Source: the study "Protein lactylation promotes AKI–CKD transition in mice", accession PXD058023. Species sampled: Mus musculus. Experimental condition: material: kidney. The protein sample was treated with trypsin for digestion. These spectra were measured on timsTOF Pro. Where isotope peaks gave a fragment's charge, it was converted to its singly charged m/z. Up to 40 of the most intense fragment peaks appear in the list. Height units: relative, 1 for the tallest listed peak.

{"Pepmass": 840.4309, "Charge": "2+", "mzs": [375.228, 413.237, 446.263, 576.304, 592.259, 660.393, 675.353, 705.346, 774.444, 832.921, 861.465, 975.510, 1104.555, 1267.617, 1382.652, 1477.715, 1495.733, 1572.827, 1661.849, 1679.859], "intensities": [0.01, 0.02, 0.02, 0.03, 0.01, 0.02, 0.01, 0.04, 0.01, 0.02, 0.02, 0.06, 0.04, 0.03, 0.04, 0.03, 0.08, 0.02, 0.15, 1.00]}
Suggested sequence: ALIDYENSNK(+86.04)ALDK, probability 0.90
Modified residues: hydroxyisobutyrylation on K10
Theoretical neutral mass: 1678.8414 Da
Mass error: +3.5 ppm
Backbone bonds with an ion: 10 of 13
Taxon: Mus musculus
Precursor neutral mass: 1678.847 Da
Order not fixed by the main ion series: A1-L2, L12-K14
Marked peaks: 375.228: y3, 413.237: b4, 446.263: y4, 576.304: b5, 660.393: y5, 705.346: b6, 774.444: y6, 861.465: y7, 975.510: y8, 1104.555: y9, 1267.617: y10, 1382.652: y11, 1477.715: y12-H2O, 1495.733: y12, 1679.859: p